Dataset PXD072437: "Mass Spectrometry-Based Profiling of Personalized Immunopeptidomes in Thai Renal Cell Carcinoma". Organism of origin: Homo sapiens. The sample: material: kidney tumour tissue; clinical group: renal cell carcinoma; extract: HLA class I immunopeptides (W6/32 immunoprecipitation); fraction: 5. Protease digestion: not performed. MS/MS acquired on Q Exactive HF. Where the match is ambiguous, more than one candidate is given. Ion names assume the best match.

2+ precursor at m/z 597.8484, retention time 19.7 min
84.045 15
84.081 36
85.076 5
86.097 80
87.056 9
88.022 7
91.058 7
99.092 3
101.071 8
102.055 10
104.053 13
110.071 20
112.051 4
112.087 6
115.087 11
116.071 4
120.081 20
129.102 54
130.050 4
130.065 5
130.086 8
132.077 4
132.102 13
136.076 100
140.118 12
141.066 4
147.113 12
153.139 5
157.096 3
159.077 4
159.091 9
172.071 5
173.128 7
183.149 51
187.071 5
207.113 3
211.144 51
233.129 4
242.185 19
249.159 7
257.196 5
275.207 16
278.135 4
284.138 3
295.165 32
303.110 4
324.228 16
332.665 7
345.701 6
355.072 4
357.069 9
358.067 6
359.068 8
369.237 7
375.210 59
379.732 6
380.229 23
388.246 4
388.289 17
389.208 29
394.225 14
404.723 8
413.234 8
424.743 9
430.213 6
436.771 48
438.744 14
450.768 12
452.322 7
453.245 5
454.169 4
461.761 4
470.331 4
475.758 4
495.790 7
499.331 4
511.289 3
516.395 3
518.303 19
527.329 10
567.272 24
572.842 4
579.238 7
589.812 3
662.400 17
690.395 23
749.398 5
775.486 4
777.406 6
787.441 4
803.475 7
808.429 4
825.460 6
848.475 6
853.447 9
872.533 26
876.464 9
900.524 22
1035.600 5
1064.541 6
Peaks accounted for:
* 132.102 = y1 +I
* 295.165 = y2 +Y
* 527.329 = b4
* 690.395 = b5 +Y
* 345.701 = b5 2+
* 787.441 = b6 +P
* 394.225 = b6 2+
* 900.524 = b7 +L
* 450.768 = b7 2+
* 511.289 = y8-NH3 2+
* 499.331 = a4
* 662.400 = a5
* 872.533 = a7
* 84.045 = imm(E-H2O)
* 84.081 = imm(K-NH3)
* 86.097 = imm(L/I)
* 102.055 = imm(E)
* 112.087 = imm(R-NH3)
* 136.076 = imm(Y)
Likeliest peptide: RIKEYPLYI
ID confidence: highly likely
Lower-ranked matches: n/a
Mods: none; Cleavages seen: 5 of 8; From protein: FERM domain-containing protein 4A (FRMD4A, Q9P2Q2); Location: 833-841; Stretches of unproven order: R1-E4